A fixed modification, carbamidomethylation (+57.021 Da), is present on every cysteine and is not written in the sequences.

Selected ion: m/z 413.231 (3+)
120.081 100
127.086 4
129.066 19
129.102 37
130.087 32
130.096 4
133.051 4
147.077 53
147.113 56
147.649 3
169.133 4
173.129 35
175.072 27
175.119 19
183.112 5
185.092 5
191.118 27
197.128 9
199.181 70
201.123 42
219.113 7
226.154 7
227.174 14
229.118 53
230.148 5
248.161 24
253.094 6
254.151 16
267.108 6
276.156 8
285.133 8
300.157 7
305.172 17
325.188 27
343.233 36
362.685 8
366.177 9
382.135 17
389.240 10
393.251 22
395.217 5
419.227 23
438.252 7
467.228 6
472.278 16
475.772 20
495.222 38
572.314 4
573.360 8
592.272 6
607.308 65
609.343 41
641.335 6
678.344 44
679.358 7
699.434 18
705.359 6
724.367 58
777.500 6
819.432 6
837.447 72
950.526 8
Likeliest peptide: SSLILDHEPVK (prob. 0.99)
Mods: none
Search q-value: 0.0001
Protein's organism: Trichoplusia ni
Order not fixed by the main ion series: P9-V10
Assignments:
- y7, 837.447
- y6, 724.367
- y1, 147.113
- a2, 147.077
- y5, 609.343
- LDHE internal, 495.222
- y1-H2O, 129.102
- y3, 343.233
- y1-NH3, 130.087
- b2, 175.072
- y7 2+, 419.227
- y8 2+, 475.772
- DHE internal, 382.135
- y5 2+, 305.172
- y4, 472.278
- LDH internal, 366.177
- y8, 950.526
- y6 2+, 362.685
- y7-H2O, 819.432

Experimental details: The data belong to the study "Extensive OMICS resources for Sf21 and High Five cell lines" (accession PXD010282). The study's record names Spodoptera frugiperda and Trichoplusia ni. Sample details: strain: High Five; material: cells; extract: tryptic peptides, high pH reversed-phase prefractionated; method: MaxQuant Andromeda peak list, HCD FTMS. Protease used: trypsin. These are deconvoluted peaks, so an ion of higher charge, the precursor included, can appear at its 1+ m/z.